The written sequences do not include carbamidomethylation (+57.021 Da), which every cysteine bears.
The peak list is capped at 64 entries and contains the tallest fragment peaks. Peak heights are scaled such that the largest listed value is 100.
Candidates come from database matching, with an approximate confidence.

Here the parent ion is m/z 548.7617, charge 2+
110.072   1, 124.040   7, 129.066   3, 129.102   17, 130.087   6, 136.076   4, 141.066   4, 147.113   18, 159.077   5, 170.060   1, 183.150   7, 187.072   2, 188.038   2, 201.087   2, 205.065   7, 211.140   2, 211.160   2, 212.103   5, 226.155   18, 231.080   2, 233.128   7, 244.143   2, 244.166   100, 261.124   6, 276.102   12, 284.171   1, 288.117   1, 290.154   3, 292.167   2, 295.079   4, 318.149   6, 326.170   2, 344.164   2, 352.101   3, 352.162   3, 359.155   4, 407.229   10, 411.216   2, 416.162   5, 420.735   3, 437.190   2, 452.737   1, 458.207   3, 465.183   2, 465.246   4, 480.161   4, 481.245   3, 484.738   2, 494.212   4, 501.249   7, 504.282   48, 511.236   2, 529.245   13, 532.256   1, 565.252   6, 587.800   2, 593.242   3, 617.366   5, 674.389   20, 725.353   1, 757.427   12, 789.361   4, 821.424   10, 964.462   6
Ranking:
1. AGM(ox)M(ox)GIPYPK: 0.99
Mods: oxidation on M3 and oxidation on M4 | Formula: C48H77N11O14S2 | Theoretical neutral mass: 1095.5093 Da | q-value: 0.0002 | From protein: Butyryl-CoA dehydrogenase (bcd2, Q18AQ1) | Protein positions: 47-56 | Order not fixed by the main ion series: A1-G2
What each peak is:
110.072   1 = unassigned, 124.040   7 = unassigned, 129.066   3 = b2, 129.102   17 = y1-H2O, 130.087   6 = y1-NH3, 136.076   4 = immonium Y, 141.066   4 = unassigned, 147.113   18 = y1, 159.077   5 = unassigned, 170.060   1 = unassigned, 183.150   7 = unassigned, 187.072   2 = unassigned, 188.038   2 = unassigned, 201.087   2 = unassigned, 205.065   7 = int. GM(ox), 211.140   2 = unassigned, 211.160   2 = unassigned, 212.103   5 = b3-CH4SO, 226.155   18 = y2-H2O, 231.080   2 = unassigned, 233.128   7 = int. PY-CO, 244.143   2 = unassigned, 244.166   100 = y2, 261.124   6 = int. PY, 276.102   12 = b3, 284.171   1 = unassigned, 288.117   1 = unassigned, 290.154   3 = unassigned, 292.167   2 = unassigned, 295.079   4 = int. M(ox)M(ox), 318.149   6 = int. M(ox)GI, 326.170   2 = unassigned, 344.164   2 = unassigned, 352.101   3 = int. GM(ox)M(ox), 352.162   3 = unassigned, 359.155   4 = unassigned, 407.229   10 = y3, 411.216   2 = y7^2, 416.162   5 = b5-CH4SO, 420.735   3 = unassigned, 437.190   2 = unassigned, 452.737   1 = y8-CH4SO^2, 458.207   3 = unassigned, 465.183   2 = int. M(ox)M(ox)GI, 465.246   4 = unassigned, 480.161   4 = b5, 481.245   3 = unassigned, 484.738   2 = y8^2, 494.212   4 = unassigned, 501.249   7 = unassigned, 504.282   48 = y4, 511.236   2 = unassigned, 529.245   13 = b6-CH4SO, 532.256   1 = unassigned, 565.252   6 = a6, 587.800   2 = unassigned, 593.242   3 = b6, 617.366   5 = y5, 674.389   20 = y6, 725.353   1 = unassigned, 757.427   12 = y7-CH4SO, 789.361   4 = b8-CH4SO, 821.424   10 = y7, 964.462   6 = unassigned

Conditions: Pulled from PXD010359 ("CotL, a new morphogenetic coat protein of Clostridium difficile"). The biological source of the sample is Clostridioides difficile 630. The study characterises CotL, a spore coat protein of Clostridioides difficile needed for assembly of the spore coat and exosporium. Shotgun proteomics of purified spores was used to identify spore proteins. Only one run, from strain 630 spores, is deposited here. Sample conditions: strain: 630; material: spores; extract: total spore proteins, urea 8 M. Peptides were produced with trypsin as the protease. Fragment spectra were generated by HCD and measured on Q Exactive HF.